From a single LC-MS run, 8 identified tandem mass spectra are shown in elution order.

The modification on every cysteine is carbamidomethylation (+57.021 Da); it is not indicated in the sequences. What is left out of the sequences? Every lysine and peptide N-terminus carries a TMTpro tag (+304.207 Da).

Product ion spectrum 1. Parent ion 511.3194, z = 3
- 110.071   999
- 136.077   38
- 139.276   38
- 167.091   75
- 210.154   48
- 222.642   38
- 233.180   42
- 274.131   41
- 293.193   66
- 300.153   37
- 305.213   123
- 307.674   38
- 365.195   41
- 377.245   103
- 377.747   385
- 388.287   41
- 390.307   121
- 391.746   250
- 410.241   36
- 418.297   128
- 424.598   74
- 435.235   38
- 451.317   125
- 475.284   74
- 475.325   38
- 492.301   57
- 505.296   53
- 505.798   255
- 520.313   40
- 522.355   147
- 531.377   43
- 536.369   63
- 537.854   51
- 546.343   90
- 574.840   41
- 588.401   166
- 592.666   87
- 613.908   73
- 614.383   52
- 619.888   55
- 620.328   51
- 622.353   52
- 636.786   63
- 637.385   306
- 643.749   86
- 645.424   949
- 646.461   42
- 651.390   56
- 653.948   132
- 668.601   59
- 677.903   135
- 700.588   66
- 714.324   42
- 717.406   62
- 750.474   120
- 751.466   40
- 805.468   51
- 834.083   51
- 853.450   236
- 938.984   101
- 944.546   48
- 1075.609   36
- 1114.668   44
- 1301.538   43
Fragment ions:
* 451.317 = y1+
* 522.355 = y2+
* 637.385 = y3+
* 750.474 = y4+
* 944.546 = y6+
* 1114.668 = y8+
* 418.297 = b1+
* 531.377 = b2+
* 588.401 = b3+
* 645.424 = b4+
* 391.746 = b5++
* 505.798 = b7++
* 390.307 = a1+
* 300.153 = int LDA
* 365.195 = int LGGH
* 110.071 = imm. H
* 305.213 = whole tag
Sequence: ILGGHLDAK
Certainty: 0.99
Other contenders: none close

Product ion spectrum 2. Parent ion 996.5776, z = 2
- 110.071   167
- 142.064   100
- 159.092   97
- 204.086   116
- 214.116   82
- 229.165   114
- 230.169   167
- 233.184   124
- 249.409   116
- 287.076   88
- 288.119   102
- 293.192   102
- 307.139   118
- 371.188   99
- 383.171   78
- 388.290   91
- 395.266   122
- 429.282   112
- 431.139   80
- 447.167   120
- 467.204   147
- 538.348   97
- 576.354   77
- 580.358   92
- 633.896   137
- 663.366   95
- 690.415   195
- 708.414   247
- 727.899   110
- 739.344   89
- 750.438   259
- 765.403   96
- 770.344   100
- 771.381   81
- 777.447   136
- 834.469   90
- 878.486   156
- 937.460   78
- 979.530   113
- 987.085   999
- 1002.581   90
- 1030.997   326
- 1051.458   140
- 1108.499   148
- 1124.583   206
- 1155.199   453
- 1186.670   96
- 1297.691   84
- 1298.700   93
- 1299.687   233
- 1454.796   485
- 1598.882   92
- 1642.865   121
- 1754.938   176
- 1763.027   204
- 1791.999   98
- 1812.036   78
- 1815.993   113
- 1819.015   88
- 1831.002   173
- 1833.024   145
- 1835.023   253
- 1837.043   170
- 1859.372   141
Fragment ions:
* 538.348 = y2+
* 750.438 = y4+
* 708.414 = y9++
* 690.415 = b4+
* 1454.796 = b10+
* 727.899 = b10++
* 1002.581 = y6-NH3+
* 159.092 = imm. W
Sequence: NGTLPWLRPDSK
Certainty: 0.90
Other contenders: none close

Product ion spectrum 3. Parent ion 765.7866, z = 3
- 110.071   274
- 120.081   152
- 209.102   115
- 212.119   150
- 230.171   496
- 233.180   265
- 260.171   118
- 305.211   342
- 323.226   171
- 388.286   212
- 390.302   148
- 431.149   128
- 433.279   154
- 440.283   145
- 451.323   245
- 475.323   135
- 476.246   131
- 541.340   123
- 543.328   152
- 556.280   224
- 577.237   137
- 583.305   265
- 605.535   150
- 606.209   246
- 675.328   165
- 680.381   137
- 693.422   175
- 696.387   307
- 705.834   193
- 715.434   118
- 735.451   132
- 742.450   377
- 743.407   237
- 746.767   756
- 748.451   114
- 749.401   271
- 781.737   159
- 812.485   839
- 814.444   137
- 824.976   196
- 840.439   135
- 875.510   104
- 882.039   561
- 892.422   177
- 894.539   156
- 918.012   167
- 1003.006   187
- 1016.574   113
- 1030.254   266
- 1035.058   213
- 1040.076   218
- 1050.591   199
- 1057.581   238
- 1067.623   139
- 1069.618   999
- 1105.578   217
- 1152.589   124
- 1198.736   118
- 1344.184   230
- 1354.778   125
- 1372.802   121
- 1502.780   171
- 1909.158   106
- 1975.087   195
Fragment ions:
* 451.323 = y1+
* 715.434 = y3+
* 812.485 = y4+
* 583.305 = b2+
* 696.387 = b3+
* 742.450 = b7++
* 440.283 = a1+
Sequence: YDLQNLKPYTK
Certainty: 0.98
Other contenders: none close

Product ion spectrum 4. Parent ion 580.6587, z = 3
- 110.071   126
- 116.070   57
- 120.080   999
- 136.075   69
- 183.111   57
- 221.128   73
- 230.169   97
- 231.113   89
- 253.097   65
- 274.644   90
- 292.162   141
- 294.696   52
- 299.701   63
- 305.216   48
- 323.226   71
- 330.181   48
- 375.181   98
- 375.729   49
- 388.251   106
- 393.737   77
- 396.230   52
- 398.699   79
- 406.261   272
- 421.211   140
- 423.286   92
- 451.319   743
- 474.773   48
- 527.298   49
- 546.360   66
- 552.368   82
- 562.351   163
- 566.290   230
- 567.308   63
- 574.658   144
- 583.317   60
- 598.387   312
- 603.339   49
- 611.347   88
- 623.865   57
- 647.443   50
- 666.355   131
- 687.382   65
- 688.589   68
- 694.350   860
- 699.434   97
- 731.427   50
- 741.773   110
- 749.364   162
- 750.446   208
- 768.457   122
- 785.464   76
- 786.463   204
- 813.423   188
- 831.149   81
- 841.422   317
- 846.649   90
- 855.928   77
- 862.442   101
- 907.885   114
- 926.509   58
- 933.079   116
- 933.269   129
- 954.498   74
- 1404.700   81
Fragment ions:
* 451.319 = y1+
* 598.387 = y2+
* 299.701 = y2++
* 699.434 = y3+
* 786.463 = y4+
* 393.737 = y4++
* 406.261 = b1+
* 566.290 = b2+
* 694.350 = b3+
* 841.422 = b4+
* 954.498 = b5+
* 768.457 = y4-H2O+
* 666.355 = a3+
* 813.423 = a4+
* 926.509 = a5+
* 574.658 = precursor-H2O+++
* 120.080 = imm. F
* 305.216 = whole tag
Sequence: TCQFLSTFK
Certainty: 0.99
Other contenders: none close

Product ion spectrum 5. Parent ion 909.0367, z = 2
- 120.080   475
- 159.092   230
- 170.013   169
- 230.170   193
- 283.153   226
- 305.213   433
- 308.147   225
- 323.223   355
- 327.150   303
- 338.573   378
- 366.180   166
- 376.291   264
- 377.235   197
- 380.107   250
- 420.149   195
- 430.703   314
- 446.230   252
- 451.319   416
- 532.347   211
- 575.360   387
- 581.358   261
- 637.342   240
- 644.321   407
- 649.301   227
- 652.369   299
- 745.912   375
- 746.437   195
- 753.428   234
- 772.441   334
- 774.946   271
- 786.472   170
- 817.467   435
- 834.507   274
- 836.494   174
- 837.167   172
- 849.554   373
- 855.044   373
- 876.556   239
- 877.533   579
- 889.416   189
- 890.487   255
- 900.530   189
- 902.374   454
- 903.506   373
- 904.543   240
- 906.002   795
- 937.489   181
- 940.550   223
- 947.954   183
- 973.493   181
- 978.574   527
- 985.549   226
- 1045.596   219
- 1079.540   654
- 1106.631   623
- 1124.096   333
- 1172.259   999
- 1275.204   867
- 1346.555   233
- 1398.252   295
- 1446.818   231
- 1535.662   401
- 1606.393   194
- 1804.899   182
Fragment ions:
* 451.319 = y1+
* 940.550 = y5+
* 877.533 = b6+
* 978.574 = b7+
* 1106.631 = b8+
* 746.437 = b5-H2O+
* 900.530 = precursor-NH3++
* 305.213 = whole tag
Sequence: TSLSALTQLM[+15.9949]K
Certainty: 0.90
Other contenders: none close

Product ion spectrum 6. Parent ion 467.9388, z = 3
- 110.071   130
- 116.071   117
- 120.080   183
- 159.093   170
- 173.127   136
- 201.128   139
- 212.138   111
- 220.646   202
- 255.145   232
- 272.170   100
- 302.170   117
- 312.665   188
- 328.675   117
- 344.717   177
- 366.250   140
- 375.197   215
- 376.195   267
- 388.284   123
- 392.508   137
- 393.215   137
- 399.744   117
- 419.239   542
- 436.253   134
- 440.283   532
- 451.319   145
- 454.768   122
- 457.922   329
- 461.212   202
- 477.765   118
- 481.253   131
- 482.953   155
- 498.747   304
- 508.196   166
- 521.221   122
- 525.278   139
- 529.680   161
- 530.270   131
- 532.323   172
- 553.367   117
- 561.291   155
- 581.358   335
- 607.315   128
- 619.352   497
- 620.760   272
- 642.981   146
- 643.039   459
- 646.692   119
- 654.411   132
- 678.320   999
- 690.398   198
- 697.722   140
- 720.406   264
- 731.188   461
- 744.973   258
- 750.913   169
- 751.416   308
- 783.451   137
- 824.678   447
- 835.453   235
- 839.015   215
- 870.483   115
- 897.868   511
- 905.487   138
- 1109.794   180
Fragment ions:
* 272.170 = y2+
* 419.239 = y3+
* 532.323 = y4+
* 619.352 = y5+
* 720.406 = y6+
* 581.358 = b2+
* 783.451 = b4+
* 870.483 = b5+
* 255.145 = y2-NH3+
* 440.283 = a1+
* 553.367 = a2+
* 654.411 = a3+
* 302.170 = int TSL
* 120.080 = imm. F
Sequence: YLTTSLFPR
Certainty: 0.99
Other contenders: none close

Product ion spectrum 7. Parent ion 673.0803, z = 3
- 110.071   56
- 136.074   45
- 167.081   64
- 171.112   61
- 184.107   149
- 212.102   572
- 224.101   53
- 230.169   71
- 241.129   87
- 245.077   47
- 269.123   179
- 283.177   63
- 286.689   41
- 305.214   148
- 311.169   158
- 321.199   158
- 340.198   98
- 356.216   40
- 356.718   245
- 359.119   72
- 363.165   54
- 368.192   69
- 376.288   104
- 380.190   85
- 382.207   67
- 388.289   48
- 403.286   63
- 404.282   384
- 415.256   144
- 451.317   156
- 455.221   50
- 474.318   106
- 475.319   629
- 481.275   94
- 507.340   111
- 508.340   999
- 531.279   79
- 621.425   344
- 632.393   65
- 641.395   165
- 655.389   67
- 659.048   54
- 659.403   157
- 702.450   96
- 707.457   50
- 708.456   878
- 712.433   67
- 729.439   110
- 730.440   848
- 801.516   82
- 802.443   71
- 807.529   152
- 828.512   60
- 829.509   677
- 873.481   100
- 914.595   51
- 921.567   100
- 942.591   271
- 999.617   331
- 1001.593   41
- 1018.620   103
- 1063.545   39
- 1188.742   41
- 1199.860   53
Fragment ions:
* 451.317 = y1+
* 508.340 = y2+
* 621.425 = y3+
* 708.456 = y4+
* 807.529 = y5+
* 921.567 = y6+
* 1018.620 = y7+
* 404.282 = b1+
* 475.319 = b2+
* 659.403 = b4+
* 730.440 = b5+
* 829.509 = b6+
* 942.591 = b7+
* 999.617 = b8+
* 1001.593 = y7-NH3+
* 641.395 = b4-H2O+
* 712.433 = b5-H2O+
* 376.288 = a1+
* 702.450 = a5+
* 801.516 = a6+
* 914.595 = a7+
* 171.112 = int AV
* 184.107 = int PN-CO
* 212.102 = int PN
* 269.123 = int GPN
* 311.169 = int PNV
* 368.192 = int GPNV
* 382.207 = int LGPN
* 305.214 = whole tag
Sequence: VAPSAVLGPNVSIGK
Certainty: 0.99
Other contenders: none close

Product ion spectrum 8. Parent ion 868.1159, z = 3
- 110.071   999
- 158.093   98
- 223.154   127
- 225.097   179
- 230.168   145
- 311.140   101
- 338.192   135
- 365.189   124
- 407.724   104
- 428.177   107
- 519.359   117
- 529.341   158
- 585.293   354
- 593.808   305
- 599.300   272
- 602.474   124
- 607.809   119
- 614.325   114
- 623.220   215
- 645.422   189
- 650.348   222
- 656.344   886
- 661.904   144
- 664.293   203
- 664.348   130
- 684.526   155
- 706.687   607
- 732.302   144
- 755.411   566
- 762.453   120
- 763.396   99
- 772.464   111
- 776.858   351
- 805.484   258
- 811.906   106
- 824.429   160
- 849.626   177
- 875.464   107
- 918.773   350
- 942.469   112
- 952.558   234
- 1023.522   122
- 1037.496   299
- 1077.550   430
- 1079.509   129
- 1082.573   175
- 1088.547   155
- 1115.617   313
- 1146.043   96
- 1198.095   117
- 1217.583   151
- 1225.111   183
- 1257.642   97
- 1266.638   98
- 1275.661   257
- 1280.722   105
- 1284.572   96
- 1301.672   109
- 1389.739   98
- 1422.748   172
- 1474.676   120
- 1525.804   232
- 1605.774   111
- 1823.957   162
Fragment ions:
* 529.341 = y4+
* 805.484 = y6+
* 952.558 = y7+
* 1115.617 = y8+
* 1275.661 = y9+
* 1525.804 = y11+
* 763.396 = y11++
* 1077.550 = b7+
* 607.809 = b8++
* 664.348 = b9++
* 1037.496 = b14++
* 158.093 = y1-NH3+
* 338.192 = y5-NH3++
* 811.906 = y12-H2O++
* 599.300 = b8-NH3++
* 1301.672 = precursor++
* 110.071 = imm. H
Sequence: SQQLSNDHICYFLYQILR
Certainty: 0.90
Other contenders: none close

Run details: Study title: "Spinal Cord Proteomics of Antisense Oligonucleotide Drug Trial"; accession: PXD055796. The material is from Homo sapiens. Post-mortem spinal cord tissue from C9orf72 ALS patients treated with the antisense oligonucleotide BIIB078, untreated C9orf72 ALS cases and controls was profiled by global proteomics to assess target engagement and proteome changes. Samples were TMT-multiplexed in two batches, each fractionated offline by high-pH reversed-phase chromatography. Urea lysis, LysC/trypsin digestion, HLB desalting, TMT labelling with a pooled internal standard per batch, high-pH reversed-phase offline fractionation, nano C18 180-min gradient, data-dependent HCD MS/MS on Orbitrap Astral. Conditions of this sample: run type: fraction series; material: spinal cord tissue; extract: high-pH reversed-phase peptide fraction; fraction: 28. The protease here was trypsin. The fragmentation method was HCD, and the measurements were made on Orbitrap Astral.